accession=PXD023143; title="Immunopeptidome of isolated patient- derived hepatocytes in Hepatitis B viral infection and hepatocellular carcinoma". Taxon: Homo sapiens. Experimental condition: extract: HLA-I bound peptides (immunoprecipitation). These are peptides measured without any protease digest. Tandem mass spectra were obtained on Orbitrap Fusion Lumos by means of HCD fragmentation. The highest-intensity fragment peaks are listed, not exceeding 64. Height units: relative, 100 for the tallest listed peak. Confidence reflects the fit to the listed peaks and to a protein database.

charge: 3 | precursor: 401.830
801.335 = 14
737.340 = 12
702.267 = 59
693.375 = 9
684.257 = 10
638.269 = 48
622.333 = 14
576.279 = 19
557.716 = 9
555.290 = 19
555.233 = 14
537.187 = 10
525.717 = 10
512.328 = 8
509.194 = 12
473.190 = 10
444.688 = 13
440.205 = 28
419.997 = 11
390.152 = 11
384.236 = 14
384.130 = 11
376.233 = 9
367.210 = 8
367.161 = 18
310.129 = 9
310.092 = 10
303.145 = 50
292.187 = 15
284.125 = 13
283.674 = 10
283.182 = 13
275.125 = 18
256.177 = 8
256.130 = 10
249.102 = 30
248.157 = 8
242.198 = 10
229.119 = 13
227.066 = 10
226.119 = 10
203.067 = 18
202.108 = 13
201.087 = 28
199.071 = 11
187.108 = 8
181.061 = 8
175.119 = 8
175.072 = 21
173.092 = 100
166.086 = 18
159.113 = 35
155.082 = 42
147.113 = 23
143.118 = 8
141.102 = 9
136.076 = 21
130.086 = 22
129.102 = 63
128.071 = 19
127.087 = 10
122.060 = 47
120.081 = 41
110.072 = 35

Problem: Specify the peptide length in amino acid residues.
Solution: 10 amino acid residues.

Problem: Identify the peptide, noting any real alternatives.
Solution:
* AEDSVM(ox)DHHF | 99%

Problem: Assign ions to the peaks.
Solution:
110.07	immonium H
120.08	immonium F
166.09	y1
173.09	a2
201.09	b2
303.15	y2
390.15	internal-DHH
440.21	y3
444.69	y7 2+
537.19	internal-M(ox)DHH
555.23	y4
557.72	y9-H2O 2+
638.27	y5-CH4SO
684.26	y5-H2O
702.27	y5
737.34	y6-CH4SO
801.34	y6

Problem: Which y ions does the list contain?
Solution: y1, y2, y3, y4, y5, y6 and y7.